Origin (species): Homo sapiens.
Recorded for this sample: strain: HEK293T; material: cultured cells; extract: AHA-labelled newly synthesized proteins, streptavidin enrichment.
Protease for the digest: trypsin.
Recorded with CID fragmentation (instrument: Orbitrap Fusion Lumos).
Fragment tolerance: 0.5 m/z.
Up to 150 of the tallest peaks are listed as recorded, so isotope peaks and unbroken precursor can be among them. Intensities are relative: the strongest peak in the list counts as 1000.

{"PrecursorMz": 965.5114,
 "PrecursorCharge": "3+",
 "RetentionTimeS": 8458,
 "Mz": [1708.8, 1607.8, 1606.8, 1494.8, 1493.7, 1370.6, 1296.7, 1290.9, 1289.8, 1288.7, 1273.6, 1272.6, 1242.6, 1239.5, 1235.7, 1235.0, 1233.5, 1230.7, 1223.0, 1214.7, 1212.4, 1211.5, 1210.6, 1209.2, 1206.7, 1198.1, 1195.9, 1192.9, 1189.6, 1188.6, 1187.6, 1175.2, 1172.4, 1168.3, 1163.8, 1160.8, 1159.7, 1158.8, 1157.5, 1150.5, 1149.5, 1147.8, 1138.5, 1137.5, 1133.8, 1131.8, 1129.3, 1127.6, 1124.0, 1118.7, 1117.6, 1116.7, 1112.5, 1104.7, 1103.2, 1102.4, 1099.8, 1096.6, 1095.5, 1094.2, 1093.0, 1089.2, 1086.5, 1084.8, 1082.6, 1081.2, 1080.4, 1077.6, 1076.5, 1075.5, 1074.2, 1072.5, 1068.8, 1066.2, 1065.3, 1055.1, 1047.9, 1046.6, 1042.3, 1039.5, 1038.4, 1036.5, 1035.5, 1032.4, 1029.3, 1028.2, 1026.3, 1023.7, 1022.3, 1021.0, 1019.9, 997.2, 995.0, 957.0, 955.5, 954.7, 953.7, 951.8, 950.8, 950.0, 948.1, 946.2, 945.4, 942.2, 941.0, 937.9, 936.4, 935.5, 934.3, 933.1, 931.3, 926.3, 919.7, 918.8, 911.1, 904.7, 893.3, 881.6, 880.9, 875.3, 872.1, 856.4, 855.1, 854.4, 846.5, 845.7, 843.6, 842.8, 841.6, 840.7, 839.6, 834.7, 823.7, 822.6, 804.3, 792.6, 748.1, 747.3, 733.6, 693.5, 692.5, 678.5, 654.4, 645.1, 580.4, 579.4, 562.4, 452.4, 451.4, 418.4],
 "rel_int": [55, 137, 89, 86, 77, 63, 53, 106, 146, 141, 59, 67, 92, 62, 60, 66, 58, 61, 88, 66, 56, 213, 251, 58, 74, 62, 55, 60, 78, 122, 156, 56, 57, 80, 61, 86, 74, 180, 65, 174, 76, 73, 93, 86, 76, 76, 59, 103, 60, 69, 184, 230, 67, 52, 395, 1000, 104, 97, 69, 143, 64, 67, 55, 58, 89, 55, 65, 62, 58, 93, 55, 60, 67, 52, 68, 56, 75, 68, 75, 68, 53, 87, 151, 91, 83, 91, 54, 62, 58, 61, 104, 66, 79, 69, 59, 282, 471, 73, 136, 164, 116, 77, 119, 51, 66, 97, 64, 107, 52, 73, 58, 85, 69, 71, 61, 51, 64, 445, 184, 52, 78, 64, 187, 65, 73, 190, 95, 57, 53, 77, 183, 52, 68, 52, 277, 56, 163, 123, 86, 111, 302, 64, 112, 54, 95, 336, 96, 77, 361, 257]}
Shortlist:
* [+304.2071]-LPYNTSDDPWLTAYNFLQK[+304.2071], probability 0.99
Chemical formula: C123[13C]14H202N26[15N]4O38
Precursor error: -0.8 ppm
Bonds covered: 14 of 18
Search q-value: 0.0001
Organism: Homo sapiens
Precursor neutral mass: 2893.512 Da
Peak labels:
b16++	1102.4
y5	953.7
y1	451.4
y2	579.4
y3	692.5
y5 13C	954.7
b11++	804.3
b1	418.4
b8	1210.6
y6	1116.7
b8 13C	1211.5
y6 13C	1117.6
y4	839.6
b17++	1158.8
y7	1187.6
y8	1288.7
b10++	747.3
y7 13C	1188.6
b9++	654.4
y3 13C	693.5
y5-H2O	935.5
y2-NH3	562.4
y2 13C	580.4
b11	1606.8
b10 13C	1494.8
y1 13C	452.4
y4 13C	840.7
b10	1493.7
b3	678.5
y5-H2O 13C	936.4
b7-H2O	1077.6
b4	792.6
y4-NH3	822.6